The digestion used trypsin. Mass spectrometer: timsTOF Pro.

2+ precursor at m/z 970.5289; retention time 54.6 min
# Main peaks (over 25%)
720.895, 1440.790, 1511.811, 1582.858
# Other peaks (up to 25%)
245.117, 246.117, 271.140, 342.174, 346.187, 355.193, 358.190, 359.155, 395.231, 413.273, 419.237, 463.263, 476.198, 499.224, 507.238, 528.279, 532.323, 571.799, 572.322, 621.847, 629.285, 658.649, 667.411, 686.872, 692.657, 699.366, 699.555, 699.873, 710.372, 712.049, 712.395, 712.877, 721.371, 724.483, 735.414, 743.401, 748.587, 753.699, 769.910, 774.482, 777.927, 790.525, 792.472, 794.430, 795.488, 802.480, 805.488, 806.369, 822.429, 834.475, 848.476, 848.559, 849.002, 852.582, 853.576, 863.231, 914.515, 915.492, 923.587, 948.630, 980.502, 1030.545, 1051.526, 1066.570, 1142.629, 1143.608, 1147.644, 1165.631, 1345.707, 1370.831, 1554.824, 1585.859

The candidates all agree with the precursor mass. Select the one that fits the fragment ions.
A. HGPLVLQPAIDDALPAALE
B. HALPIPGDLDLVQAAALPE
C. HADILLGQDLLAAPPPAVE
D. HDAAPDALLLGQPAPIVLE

B
Matched b and y fragment ions: 2 for A, 11 for B, 1 for C and 0 for D.

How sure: 0.99
Assignments: 245.117 -> y2, 271.140 -> QAA internal, 419.237 -> b4, 532.323 -> b5, 699.366 -> y7, 712.395 -> b14-NH3++, 720.895 -> b14++, 848.476 -> b17++, 914.515 -> b9, 1142.629 -> b11, 1440.790 -> b14, 1511.811 -> b15, 1582.858 -> b16